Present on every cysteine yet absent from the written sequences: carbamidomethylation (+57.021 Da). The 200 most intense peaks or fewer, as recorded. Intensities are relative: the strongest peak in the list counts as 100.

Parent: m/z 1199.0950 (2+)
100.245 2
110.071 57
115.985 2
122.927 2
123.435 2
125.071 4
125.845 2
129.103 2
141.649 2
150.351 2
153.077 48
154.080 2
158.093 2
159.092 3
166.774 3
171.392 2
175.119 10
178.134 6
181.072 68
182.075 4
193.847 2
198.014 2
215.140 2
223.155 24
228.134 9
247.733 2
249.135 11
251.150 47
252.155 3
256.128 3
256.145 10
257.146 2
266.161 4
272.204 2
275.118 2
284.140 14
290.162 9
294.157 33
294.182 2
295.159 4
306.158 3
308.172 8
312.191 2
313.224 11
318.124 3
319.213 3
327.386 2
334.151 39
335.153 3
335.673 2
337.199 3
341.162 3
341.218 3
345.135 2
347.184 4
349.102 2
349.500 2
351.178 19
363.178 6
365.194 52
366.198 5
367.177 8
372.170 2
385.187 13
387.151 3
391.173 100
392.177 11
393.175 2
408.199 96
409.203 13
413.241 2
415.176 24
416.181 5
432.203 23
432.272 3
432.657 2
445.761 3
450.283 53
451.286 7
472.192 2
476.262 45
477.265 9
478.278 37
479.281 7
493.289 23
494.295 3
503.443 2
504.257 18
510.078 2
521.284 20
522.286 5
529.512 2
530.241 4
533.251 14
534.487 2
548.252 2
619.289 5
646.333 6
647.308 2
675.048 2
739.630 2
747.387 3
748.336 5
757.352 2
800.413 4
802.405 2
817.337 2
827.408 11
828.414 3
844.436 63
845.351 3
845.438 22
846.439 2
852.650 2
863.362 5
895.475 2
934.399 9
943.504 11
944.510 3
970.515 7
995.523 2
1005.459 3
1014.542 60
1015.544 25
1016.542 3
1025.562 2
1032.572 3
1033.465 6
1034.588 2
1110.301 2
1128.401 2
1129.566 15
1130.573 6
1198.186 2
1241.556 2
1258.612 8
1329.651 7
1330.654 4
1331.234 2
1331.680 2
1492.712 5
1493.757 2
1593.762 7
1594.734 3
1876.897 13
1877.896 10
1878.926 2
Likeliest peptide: (+43.01)-HLGGIPWTYAEDAVPTLTPCR
Match probability: 99%
Theoretical neutral mass: 2396.1583 Da; Error: +7.1 ppm; Protein: Cytochrome b-c1 complex subunit 1, mitochondrial (UQCRC1, P31930); Protein positions: 249-269; Protein's organism: Homo sapiens; Residues the ladder does not order: P6-W7, P19-C20
Annotation: 408.199 (b4) | 181.072 (b1) | 844.436 (y7) | 1014.542 (y9) | 110.071 (imm. H) | 153.077 (a1) | 294.157 (b2) | 1015.544 (y9 M+1) | 415.176 (y3-NH3) | 493.289 (a5) | 432.203 (y3) | 845.438 (y7 M+1) | 521.284 (b5) | 351.178 (b3) | 1129.566 (y10) | 284.140 (int. PW) | 533.251 (y4) | 409.203 (b4 M+1) | 385.187 (int. PWT) | 1876.897 (y16) | 827.408 (y7-NH3) | 943.504 (y8) | 256.145 (int. PW-CO) | 1877.896 (y16 M+1) | 175.119 (y1) | 228.134 (int. LGG) | 367.177 (int. PWT-H2O) | 1258.612 (y11) | 1593.762 (y14) | 1329.651 (y12) | 646.333 (y5) | 1130.573 (y10 M+1) | 1492.712 (y13) | 416.181 (y3-NH3 M+1) | 748.336 (int. PWTYAE) | 522.286 (b5 M+1) | 619.289 (int. PWTYA) | 266.161 (a2) | 182.075 (b1 M+1) | 1330.654 (y12 M+1) | 295.159 (b2 M+1) | 944.510 (y8 M+1) | 159.092 (imm. W) | 1016.542 (y9 M+2) | 828.414 (y7-NH3 M+1) | 341.218 (int. LGGI) | 494.295 (a5 M+1) | 318.124 (y2-NH3) | 747.387 (y6) | 387.151 (int. AEDA) | 548.252 (int. PWTY) | 294.182 (int. PTL-H2O) | 846.439 (y7 M+2) | 413.241 (int. PTLT) | 312.191 (int. PTL) | 257.146 (int. PW-CO M+1) | 158.093 (y1-NH3) | 215.140 (int. TL) | 154.080 (a1 M+1)

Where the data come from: Sample species: Homo sapiens. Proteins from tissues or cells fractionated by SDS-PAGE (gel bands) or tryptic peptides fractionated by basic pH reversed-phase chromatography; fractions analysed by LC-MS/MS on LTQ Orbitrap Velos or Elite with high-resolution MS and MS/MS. Sample conditions: clinical group: histologically normal; time: adult; material: CD4+ T cells; extract: basic reversed-phase peptide fractionation; method: basic reversed-phase fractionation, LTQ Orbitrap Velos; fraction: 14. The digest was prepared with trypsin. Ion dissociation was performed by HCD.